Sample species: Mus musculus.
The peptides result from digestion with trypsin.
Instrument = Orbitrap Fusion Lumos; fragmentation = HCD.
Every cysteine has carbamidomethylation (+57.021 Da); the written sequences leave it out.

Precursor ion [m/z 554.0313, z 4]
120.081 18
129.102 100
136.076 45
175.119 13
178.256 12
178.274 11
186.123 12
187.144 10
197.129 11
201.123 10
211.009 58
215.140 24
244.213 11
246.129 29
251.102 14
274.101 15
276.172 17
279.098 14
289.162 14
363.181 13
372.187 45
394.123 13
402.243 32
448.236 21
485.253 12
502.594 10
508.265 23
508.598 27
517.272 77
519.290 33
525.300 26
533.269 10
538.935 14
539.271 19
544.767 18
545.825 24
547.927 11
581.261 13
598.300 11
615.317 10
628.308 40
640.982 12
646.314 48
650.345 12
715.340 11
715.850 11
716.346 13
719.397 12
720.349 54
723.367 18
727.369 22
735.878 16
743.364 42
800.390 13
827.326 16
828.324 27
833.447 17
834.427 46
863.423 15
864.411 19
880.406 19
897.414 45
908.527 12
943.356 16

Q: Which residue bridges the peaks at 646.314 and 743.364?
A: Difference 97.050, in line with proline (P) (residue mass 97.053).

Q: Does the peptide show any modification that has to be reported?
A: None.

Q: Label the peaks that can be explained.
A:
y1: 175.119
y2: 289.162
y3: 402.243
y4: 517.272
y5: 646.314
y6: 743.364
y6²⁺: 372.187
y7: 800.390
b2: 276.172
b11²⁺: 650.345
b13²⁺: 735.878
y5-H2O: 628.308
y6-H2O²⁺: 363.181
y8-NH3: 897.414
b13-NH3²⁺: 727.369
F immonium: 120.081
Y immonium: 136.076

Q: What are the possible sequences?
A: KFPGIKHEYQANGPEDLNR
How sure: 99%
Next best: none

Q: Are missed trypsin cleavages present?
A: The peptide has 2, after K1 and K6.

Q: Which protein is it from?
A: Destrin (Dstn, Q9R0P5), residues 127 to 145.

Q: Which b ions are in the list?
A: b2, b11 and b13.

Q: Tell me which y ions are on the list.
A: y1, y2, y3, y4, y5, y6 and y7.